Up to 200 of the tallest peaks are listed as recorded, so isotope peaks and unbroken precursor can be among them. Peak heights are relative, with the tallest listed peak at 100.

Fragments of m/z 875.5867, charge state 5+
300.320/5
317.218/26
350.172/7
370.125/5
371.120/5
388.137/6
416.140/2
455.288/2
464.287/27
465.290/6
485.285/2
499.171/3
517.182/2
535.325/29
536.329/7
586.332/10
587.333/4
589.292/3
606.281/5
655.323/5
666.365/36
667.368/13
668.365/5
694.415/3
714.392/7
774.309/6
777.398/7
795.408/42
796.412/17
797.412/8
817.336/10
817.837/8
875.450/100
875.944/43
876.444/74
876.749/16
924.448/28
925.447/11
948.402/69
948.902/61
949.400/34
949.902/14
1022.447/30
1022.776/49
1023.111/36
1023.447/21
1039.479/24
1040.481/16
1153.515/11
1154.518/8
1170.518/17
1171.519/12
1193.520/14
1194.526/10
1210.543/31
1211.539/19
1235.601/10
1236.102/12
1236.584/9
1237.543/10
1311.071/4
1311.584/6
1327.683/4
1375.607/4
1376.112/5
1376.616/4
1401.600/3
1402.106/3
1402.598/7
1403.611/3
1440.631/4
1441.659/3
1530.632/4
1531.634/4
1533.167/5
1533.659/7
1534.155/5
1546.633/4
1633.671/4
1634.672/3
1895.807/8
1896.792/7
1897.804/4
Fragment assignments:
| m/z | ion |
|---|---|
| 317.218 | y(3) |
| 350.172 | b(3) |
| 370.125 | int. EEE-H2O |
| 388.137 | int. EEE |
| 416.140 | int. GNDE |
| 464.287 | y(4) |
| 465.290 | y(4) isotope |
| 517.182 | int. EEEE |
| 535.325 | y(5) |
| 536.329 | y(5) isotope |
| 655.323 | b(6) |
| 666.365 | y(6) |
| 667.368 | y(6) isotope |
| 668.365 | y(6) 2nd isotope |
| 777.398 | y(7)-H2O |
| 795.408 | y(7) |
| 796.412 | y(7) isotope |
| 797.412 | y(7) 2nd isotope |
| 924.448 | y(8) |
| 925.447 | y(8) isotope |
| 948.402 | b(16)^2 |
| 948.902 | b(16)^2 isotope |
| 949.400 | b(16)^2 2nd isotope |
| 949.902 | b(16)^2 3rd isotope |
| 1022.447 | b(26)^3 |
| 1022.776 | b(26)^3 isotope |
| 1023.111 | b(26)^3 2nd isotope |
| 1023.447 | b(26)^3 3rd isotope |
| 1039.479 | y(9) |
| 1040.481 | y(9) isotope |
| 1153.515 | y(10) |
| 1154.518 | y(10) isotope |
| 1193.520 | y(11)-NH3 |
| 1194.526 | y(11)-NH3 isotope |
| 1210.543 | y(11) |
| 1211.539 | y(11) isotope |
| 1237.543 | b(21)-H2O^2 |
| 1311.071 | b(22)^2 |
| 1311.584 | b(22)^2 isotope |
| 1375.607 | b(23)^2 |
| 1376.112 | b(23)^2 isotope |
| 1376.616 | b(23)^2 2nd isotope |
| 1401.600 | b(12) |
| 1530.632 | b(13) |
| 1531.634 | b(13) isotope |
| 1533.167 | b(26)^2 |
| 1533.659 | b(26)^2 isotope |
| 1534.155 | b(26)^2 2nd isotope |
| 1895.807 | b(16) |
Candidates: {"VYSPAHTEEEEEEHLDPKLEEEEEEGVGNDEEMAFLGK": "fairly high, 90%"}
Share of listed intensity explained: 66%
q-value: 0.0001
Residues the ladder does not order: V1-S3, P4-H6, T7-E12, H14-D16, P17-E22, E24-G26, L36-K38

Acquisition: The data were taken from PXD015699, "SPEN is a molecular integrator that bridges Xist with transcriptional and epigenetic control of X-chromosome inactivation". Biological source: Mus musculus. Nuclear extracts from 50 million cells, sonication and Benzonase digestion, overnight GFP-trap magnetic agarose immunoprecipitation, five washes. The peptides result from digestion with trypsin. Run on Q Exactive HF-X, fragmented with HCD.